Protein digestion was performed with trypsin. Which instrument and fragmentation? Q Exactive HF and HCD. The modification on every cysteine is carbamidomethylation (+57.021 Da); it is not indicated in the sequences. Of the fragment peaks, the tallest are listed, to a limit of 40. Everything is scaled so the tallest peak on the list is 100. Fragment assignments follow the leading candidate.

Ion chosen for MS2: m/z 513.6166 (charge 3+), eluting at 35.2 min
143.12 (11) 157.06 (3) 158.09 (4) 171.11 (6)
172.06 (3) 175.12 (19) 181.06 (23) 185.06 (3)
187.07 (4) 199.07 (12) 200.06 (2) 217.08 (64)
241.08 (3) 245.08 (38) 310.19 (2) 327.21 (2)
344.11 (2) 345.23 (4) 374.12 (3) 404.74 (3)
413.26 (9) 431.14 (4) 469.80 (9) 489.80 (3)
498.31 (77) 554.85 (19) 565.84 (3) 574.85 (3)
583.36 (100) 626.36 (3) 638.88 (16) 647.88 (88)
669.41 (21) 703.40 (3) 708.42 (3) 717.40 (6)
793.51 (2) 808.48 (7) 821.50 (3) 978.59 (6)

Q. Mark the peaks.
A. y1 +R (175.12) | y3 +GI (345.23) | y6 +PNI (669.41) | y7²⁺ +R (413.26) | y8²⁺ +I (469.80) | y9²⁺ +G (498.31) | y10²⁺ +L (554.85) | y11²⁺ +G (583.36) | y12²⁺ +E (647.88) | b2 +DE (245.08) | b3 +E (374.12) | b4 +G (431.14) | y1-NH3 (158.09) | y3-H2O (327.21) | y7-NH3 (808.48) | y7-NH3²⁺ (404.74) | y9-NH3 (978.59) | y9-NH3²⁺ (489.80) | y11-NH3²⁺ (574.85) | y12-H2O²⁺ (638.88) | y13-H2O²⁺ (703.40) | a2 (217.08) | internal-GL-CO (143.12) | internal-GL (171.11) | internal-EG (187.07)

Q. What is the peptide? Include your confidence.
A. DEEGLGIRPNIGIR
Probability: 0.99

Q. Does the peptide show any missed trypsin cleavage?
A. Missed cleavages: none.

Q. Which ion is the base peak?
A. Ion y11²⁺ is the peak at m/z 583.36: the last 11 residues (GLGIRPNIGIR), charge 2+.

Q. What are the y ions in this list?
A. y1, y3, y6, y7, y8, y9, y10, y11 and y12.